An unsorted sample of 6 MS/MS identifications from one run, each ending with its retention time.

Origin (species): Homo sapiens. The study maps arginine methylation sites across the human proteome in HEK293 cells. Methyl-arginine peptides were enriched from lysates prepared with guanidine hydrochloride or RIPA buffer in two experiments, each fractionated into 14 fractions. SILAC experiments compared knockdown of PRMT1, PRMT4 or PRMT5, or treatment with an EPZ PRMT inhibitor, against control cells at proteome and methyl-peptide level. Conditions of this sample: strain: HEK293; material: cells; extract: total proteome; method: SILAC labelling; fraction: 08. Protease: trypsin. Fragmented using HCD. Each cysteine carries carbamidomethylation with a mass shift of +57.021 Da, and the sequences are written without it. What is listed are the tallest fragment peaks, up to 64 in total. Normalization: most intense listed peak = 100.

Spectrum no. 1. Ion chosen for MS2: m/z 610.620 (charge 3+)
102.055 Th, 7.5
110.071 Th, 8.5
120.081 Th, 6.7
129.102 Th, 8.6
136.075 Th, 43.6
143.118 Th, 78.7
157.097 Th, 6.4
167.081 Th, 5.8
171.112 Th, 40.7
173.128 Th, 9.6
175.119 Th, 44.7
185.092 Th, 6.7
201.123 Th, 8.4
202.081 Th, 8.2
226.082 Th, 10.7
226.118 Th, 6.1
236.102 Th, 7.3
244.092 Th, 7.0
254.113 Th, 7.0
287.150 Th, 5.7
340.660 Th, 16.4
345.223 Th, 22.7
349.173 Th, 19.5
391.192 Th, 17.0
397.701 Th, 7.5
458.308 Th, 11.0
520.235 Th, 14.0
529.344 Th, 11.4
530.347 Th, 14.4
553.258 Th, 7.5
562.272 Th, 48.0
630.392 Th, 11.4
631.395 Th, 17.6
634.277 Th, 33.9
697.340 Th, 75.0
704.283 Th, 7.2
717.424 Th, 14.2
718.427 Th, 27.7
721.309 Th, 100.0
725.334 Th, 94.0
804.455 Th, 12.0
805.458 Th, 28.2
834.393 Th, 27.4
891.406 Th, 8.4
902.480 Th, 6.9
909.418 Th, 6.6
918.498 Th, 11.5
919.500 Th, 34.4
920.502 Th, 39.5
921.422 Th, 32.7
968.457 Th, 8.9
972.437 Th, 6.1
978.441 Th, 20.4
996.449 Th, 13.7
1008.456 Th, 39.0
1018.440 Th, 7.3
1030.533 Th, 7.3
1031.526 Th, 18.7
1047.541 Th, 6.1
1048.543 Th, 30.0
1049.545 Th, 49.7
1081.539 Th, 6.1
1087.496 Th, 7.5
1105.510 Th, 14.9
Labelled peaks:
* 175.119 = y1+ +R
* 391.192 = y3+ +TD
* 520.235 = y4+ +E
* 634.277 = y5+ +N
* 721.309 = y6+ +S
* 834.393 = y7+ +L
* 921.422 = y8+ +S
* 1008.456 = y9+ +S
* 1105.510 = y10+ +P
* 553.258 = y10++
* 562.272 = b5+
* 725.334 = b6+ +Y
* 909.418 = b8+ +PS
* 996.449 = b9+ +S
* 704.283 = y6-NH3+
* 1087.496 = y10-H2O+
* 287.150 = b2-NH3+
* 891.406 = b8-H2O+
* 978.441 = b9-H2O+
* 697.340 = a6+
* 968.457 = a9+
* 157.097 = int(PS-CO)
* 167.081 = int(PS-H2O)
* 173.128 = int(SL-CO)
* 185.092 = int(PS)
* 201.123 = int(SL)
* 202.081 = int(SN)
* 226.082 = int(NE-H2O)
* 244.092 = int(NE)
* 102.055 = imm E
* 120.081 = imm F
* 136.075 = imm Y
Proposed peptide: FRSGNYPSSLSNETDR - confident, 99%
RT: 25.6 min

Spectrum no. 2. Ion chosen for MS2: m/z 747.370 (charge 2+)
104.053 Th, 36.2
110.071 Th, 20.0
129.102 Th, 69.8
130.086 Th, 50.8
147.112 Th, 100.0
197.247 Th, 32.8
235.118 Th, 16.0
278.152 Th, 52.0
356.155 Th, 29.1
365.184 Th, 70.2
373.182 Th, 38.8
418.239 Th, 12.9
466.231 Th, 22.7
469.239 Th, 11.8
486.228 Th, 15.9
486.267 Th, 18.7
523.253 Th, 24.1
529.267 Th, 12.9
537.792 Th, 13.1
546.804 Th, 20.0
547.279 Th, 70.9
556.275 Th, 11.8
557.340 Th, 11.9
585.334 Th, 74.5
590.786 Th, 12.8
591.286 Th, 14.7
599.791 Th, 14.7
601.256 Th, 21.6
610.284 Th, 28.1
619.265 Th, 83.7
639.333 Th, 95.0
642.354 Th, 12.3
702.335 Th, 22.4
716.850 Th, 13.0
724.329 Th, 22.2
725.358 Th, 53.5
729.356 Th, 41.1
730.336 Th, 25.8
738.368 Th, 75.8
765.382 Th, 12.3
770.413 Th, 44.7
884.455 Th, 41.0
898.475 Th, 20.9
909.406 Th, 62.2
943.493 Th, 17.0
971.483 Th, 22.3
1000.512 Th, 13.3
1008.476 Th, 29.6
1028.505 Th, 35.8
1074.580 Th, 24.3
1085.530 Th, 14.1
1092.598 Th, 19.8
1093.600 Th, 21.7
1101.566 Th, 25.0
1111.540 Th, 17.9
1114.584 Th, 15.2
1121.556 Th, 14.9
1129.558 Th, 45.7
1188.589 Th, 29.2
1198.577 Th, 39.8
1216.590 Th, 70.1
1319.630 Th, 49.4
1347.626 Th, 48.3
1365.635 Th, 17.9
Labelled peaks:
* 147.112 = y1+ +K
* 278.152 = y2+ +M
* 365.184 = y3+ +S
* 466.231 = y4+ +T
* 523.253 = y5+ +G
* 610.284 = y6+ +S
* 724.329 = y7+ +N
* 909.406 = y9+ +GQ
* 1008.476 = y10+ +V
* 1121.556 = y11+ +I
* 639.333 = y12++ +R
* 373.182 = b3+ +TDR
* 486.267 = b4+ +I
* 585.334 = b5+ +V
* 642.354 = b6+ +G
* 770.413 = b7+ +Q
* 884.455 = b8+ +N
* 971.483 = b9+ +S
* 1028.505 = b10+ +G
* 1129.558 = b11+ +T
* 1216.590 = b12+ +S
* 1347.626 = b13+ +M
* 129.102 = y1-H2O+
* 130.086 = y1-NH3+
* 356.155 = b3-NH3+
* 469.239 = b4-NH3+
* 1111.540 = b11-H2O+
* 556.275 = b11-H2O++
* 1198.577 = b12-H2O+
* 599.791 = b12-H2O++
* 557.340 = a5+
* 943.493 = a9+
* 1000.512 = a10+
* 1101.566 = a11+
* 1188.589 = a12+
* 1319.630 = a13+
* 738.368 = precursor-H2O++
* 104.053 = imm M
Proposed peptide: TDRIVGQNSGTSMK - confident, 99%
RT: 13.0 min

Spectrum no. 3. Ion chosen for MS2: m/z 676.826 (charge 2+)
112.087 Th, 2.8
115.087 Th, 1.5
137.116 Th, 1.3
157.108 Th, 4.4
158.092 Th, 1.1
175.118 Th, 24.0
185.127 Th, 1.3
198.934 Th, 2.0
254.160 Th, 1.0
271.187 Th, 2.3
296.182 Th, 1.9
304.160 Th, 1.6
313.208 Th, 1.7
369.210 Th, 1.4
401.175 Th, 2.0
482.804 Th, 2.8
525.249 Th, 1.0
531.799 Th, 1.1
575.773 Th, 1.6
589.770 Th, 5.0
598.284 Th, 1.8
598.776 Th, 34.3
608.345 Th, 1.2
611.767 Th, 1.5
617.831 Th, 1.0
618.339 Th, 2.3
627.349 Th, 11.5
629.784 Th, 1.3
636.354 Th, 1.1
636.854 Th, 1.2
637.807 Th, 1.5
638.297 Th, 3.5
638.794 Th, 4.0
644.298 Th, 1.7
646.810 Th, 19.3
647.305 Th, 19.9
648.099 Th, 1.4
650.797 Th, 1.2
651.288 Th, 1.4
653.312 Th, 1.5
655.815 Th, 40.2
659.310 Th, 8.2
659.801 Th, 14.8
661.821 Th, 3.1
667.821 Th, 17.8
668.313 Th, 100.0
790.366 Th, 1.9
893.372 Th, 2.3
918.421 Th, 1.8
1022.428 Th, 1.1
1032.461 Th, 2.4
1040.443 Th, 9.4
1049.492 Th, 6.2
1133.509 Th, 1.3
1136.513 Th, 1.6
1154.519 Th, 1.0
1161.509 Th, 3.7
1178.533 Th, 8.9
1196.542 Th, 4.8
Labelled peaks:
* 175.118 = y1+ +R
* 304.160 = y2+ +E
* 893.372 = y7+
* 1040.443 = y8+ +F
* 1196.542 = y9+ +R
* 598.776 = y9++
* 313.208 = b2+ +RR
* 1049.492 = b8+
* 525.249 = b8++
* 1178.533 = b9+ +E
* 589.770 = b9++
* 157.108 = y1-H2O+
* 158.092 = y1-NH3+
* 401.175 = y3-NH3+
* 1022.428 = y8-H2O+
* 296.182 = b2-NH3+
* 790.366 = b6-NH3+
* 918.421 = b7-NH3+
* 1032.461 = b8-NH3+
* 1161.509 = b9-NH3+
* 667.821 = precursor-H2O++
* 668.313 = precursor-NH3++
* 112.087 = imm R-NH3
Proposed peptide: RRFSEMQNER - confident, 99%
RT: 8.5 min

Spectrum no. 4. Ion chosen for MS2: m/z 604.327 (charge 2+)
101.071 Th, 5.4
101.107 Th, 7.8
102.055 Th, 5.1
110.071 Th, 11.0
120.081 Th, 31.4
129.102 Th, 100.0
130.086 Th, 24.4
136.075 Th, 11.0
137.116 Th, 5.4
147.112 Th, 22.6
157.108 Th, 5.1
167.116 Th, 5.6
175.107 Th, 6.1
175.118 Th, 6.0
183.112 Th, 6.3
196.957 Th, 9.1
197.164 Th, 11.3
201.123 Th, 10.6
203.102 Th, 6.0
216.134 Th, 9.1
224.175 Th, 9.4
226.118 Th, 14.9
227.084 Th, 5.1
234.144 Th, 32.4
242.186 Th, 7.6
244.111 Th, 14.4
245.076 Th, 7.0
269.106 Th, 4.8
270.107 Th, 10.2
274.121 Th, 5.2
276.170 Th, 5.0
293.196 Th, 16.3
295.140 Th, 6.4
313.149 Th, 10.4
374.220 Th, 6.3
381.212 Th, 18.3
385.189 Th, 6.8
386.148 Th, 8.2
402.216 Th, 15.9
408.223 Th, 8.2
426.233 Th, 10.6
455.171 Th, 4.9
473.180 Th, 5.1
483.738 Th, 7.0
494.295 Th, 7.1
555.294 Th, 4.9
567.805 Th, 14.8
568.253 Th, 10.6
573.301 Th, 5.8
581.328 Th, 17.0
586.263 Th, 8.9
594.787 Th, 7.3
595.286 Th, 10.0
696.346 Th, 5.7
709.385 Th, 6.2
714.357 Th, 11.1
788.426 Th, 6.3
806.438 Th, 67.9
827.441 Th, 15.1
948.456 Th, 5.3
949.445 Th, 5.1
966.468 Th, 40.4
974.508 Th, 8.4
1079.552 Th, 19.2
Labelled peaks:
* 147.112 = y1+ +K
* 234.144 = y2+ +S
* 381.212 = y3+ +F
* 494.295 = y4+ +L
* 581.328 = y5+ +S
* 709.385 = y6+ +Q
* 806.438 = y7+ +P
* 966.468 = y8+ +C
* 483.738 = y8++
* 1079.552 = y9+ +L
* 242.186 = b2+ +KL
* 402.216 = b3+ +C
* 714.357 = b6+ +PQS
* 827.441 = b7+ +L
* 974.508 = b8+ +F
* 129.102 = y1-H2O+
* 130.086 = y1-NH3+
* 216.134 = y2-H2O+
* 788.426 = y7-H2O+
* 948.456 = y8-H2O+
* 949.445 = y8-NH3+
* 224.175 = b2-H2O+
* 385.189 = b3-NH3+
* 696.346 = b6-H2O+
* 101.107 = a1+
* 374.220 = a3+
* 183.112 = int(SL-H2O)
* 201.123 = int(SL)
* 226.118 = int(PQ)
* 274.121 = int(LC)
* 295.140 = int(PQS-H2O)
* 313.149 = int(PQS)
* 386.148 = int(CPQ)
* 426.233 = int(PQSL)
* 473.180 = int(CPQS)
* 573.301 = int(PQSLF)
* 101.071 = imm Q
* 120.081 = imm F
Proposed peptide: KLCPQSLFSK - confident, 99%
RT: 32.9 min

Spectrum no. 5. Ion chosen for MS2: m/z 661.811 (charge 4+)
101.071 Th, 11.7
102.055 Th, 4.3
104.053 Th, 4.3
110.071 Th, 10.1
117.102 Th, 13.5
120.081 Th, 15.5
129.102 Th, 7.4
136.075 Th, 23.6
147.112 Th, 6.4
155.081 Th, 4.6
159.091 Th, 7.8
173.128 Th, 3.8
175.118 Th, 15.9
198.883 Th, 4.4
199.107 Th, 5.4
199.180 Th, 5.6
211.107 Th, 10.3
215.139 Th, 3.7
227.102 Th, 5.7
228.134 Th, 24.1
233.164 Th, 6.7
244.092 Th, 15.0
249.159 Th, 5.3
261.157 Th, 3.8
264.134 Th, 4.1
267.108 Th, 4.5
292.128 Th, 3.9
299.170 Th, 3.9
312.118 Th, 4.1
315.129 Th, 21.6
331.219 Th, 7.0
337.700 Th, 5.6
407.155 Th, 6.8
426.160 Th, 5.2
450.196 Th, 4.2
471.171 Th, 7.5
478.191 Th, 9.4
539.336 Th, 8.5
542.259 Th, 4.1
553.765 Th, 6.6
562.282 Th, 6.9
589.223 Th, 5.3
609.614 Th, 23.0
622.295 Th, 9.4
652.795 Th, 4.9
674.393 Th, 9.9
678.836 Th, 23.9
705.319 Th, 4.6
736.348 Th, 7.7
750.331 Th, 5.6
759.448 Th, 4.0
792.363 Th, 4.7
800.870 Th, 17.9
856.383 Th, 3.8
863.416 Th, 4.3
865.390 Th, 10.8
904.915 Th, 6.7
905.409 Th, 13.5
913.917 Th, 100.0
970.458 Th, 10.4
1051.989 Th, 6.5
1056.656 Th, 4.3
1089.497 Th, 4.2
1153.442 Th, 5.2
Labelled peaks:
* 175.118 = y1+ +R
* 331.219 = y2+ +R
* 674.393 = y5+ +TIE
* 337.700 = y5++
* 553.765 = y9++
* 622.295 = y10++ +H
* 678.836 = y11++ +I
* 736.348 = y12++ +D
* 800.870 = y13++ +E
* 865.390 = y14++ +E
* 913.917 = y15++ +P
* 609.614 = y15+++
* 970.458 = y16++ +I
* 1051.989 = y17++ +Y
* 228.134 = b2+ +VQ
* 299.170 = b3+ +A
* 542.259 = b5+ +DQ
* 705.319 = b6+ +Y
* 1089.497 = y9-NH3+
* 792.363 = y13-NH3++
* 856.383 = y14-H2O++
* 904.915 = y15-H2O++
* 905.409 = y15-NH3++
* 211.107 = b2-NH3+
* 199.107 = int(PE-CO)
* 215.139 = int(TI)
* 227.102 = int(PE)
* 244.092 = int(DQ)
* 264.134 = int(QY-CO)
* 292.128 = int(QY)
* 315.129 = int(QAD)
* 407.155 = int(DQY)
* 471.171 = int(PEED)
* 478.191 = int(ADQY)
* 101.071 = imm Q
* 102.055 = imm E
* 104.053 = imm M
* 110.071 = imm H
* 136.075 = imm Y
Proposed peptide: VQADQYIPEEDIHGEMDTIERR - confident, 99%
RT: 50.4 min

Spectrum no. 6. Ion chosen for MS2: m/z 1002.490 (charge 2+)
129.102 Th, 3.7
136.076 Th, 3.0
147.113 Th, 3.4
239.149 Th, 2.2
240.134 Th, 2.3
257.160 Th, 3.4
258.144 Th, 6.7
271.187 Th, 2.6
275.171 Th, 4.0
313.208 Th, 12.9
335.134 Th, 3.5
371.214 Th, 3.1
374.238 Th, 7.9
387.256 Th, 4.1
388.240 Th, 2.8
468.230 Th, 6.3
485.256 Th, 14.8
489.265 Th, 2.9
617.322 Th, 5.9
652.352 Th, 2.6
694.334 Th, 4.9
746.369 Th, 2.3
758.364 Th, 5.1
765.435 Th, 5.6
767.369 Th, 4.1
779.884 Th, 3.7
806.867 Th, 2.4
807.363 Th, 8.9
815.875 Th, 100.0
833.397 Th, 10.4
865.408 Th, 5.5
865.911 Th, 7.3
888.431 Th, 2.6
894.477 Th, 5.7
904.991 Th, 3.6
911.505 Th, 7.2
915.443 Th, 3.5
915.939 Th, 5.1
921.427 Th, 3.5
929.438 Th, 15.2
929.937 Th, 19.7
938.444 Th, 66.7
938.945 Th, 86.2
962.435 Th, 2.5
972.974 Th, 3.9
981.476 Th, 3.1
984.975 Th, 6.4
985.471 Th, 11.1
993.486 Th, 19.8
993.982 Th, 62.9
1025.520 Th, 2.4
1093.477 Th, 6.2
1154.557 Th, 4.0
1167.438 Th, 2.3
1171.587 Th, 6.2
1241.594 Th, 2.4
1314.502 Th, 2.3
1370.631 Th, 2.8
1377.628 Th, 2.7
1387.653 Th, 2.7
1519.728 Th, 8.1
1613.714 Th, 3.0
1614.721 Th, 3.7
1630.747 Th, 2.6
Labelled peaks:
* 147.113 = y1+ +K
* 275.171 = y2+ +Q
* 374.238 = y3+ +V
* 489.265 = y4+ +D
* 617.322 = y5+ +Q
* 746.369 = y6+ +E
* 833.397 = y7+ +S
* 962.435 = y8+ +E
* 1093.477 = y9+ +M
* 1519.728 = y13+
* 313.208 = b2+ +RR
* 485.256 = b4+ +GD
* 911.505 = b8+
* 1171.587 = b10+ +ME
* 1387.653 = b12+ +SE
* 694.334 = b12++
* 758.364 = b13++ +Q
* 1630.747 = b14+ +D
* 815.875 = b14++
* 865.408 = b15++ +V
* 929.438 = b16++ +Q
* 129.102 = y1-H2O+
* 257.160 = y2-H2O+
* 258.144 = y2-NH3+
* 915.443 = y16-H2O++
* 468.230 = b4-NH3+
* 652.352 = b6-NH3+
* 765.435 = b7-NH3+
* 894.477 = b8-NH3+
* 1025.520 = b9-NH3+
* 1154.557 = b10-NH3+
* 1241.594 = b11-NH3+
* 1370.631 = b12-NH3+
* 1613.714 = b14-NH3+
* 806.867 = b14-H2O++
* 807.363 = b14-NH3++
* 993.486 = precursor-H2O++
* 993.982 = precursor-NH3++
* 865.911 = b15++ isotope
* 915.939 = y16-H2O++ isotope
* 929.937 = b16++ isotope
* 1614.721 = b14-NH3+ isotope
Proposed peptide: RRGDALIEMESEQDVQK - confident, 99%
RT: 29.4 min